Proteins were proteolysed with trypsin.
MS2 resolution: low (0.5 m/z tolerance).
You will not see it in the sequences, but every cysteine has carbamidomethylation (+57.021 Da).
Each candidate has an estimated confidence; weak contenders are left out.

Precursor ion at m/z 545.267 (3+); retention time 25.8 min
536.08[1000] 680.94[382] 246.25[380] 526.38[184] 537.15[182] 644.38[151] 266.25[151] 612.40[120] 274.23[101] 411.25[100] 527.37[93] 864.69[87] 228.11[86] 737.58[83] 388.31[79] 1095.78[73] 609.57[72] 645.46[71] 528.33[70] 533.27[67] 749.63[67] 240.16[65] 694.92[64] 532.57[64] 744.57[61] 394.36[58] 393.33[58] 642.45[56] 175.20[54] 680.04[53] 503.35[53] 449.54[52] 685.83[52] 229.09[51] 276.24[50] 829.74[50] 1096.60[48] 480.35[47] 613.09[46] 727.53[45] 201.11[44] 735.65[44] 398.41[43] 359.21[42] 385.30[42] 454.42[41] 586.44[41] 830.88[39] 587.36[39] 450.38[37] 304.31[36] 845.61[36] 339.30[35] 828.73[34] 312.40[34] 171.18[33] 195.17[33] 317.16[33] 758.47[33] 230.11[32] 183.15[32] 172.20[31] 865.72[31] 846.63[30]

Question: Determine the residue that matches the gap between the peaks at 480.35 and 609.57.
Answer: Between the peaks lies a gap of 129.22, matching glutamate (E), for which the residue mass is 129.04.

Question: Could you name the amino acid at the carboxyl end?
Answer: Lysine [K].

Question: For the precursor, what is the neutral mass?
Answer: By the relation M = (m/z − 1.00728) × 3, M is 1632.779 Da.

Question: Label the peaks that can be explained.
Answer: y4 = 480.35, y5 +E = 609.57, y9 = 1095.78, y10^2+ +K = 612.40, y11^2+ +H = 680.94, b2 +CI = 274.23, b3 +H = 411.25, b12^2+ = 744.57, b3-18 = 393.33, y2 or a2 = 246.25, y9 isotope = 1096.60

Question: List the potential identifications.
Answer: CIHKPTCQEYAVK
Est. probability: 0.99

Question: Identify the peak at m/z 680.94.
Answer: The peak at m/z 680.94 is assigned to y11^2+, which represents the last 11 residues (HKPTCQEYAVK), charge 2+.

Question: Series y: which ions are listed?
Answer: y4, y5, y9, y10 and y11.

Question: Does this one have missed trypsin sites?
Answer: No, none.

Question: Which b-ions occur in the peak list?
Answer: b2, b3 and b12.